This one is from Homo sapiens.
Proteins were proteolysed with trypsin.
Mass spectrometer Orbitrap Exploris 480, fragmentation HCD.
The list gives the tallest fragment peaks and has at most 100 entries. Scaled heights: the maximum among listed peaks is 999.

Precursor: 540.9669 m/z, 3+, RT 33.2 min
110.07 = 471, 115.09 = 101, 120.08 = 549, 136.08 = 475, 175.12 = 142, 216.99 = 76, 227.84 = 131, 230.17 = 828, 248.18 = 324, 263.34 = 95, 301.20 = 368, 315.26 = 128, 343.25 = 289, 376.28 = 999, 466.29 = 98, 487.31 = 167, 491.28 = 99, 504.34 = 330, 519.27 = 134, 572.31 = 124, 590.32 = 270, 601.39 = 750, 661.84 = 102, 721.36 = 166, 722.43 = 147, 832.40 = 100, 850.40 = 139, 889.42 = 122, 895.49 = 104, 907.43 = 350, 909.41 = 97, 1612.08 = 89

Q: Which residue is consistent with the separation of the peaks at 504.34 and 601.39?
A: It works out to 97.05, which fits proline (P) (residue mass 97.05).

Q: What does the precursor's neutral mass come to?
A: 1619.879 Da [(m/z − 1.00728) × 3].

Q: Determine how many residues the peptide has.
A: 10 residues long.

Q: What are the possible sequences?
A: [TMT6plex]-IC[Carbamidomethyl]AM[Oxidation]EGLPQK[TMT6plex], confident, 99%

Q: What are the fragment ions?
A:
- 230.17: tag ion
- 301.20: y3(2+)
- 315.26: a1
- 343.25: b1
- 376.28: y1
- 487.31: y2-17
- 504.34: y2
- 601.39: y3
- 721.36: b4
- 832.40: b5-18
- 850.40: b5
- 889.42: b6-18
- 907.43: b6

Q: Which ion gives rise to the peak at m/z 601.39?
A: m/z 601.39 represents y3, namely the last 3 residues (PQK), charge 1+.

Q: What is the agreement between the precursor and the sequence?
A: m/z (calc) = 540.9666; error = +0.5 ppm.

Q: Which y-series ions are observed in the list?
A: y1, y2 and y3.

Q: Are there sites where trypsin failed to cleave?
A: Zero.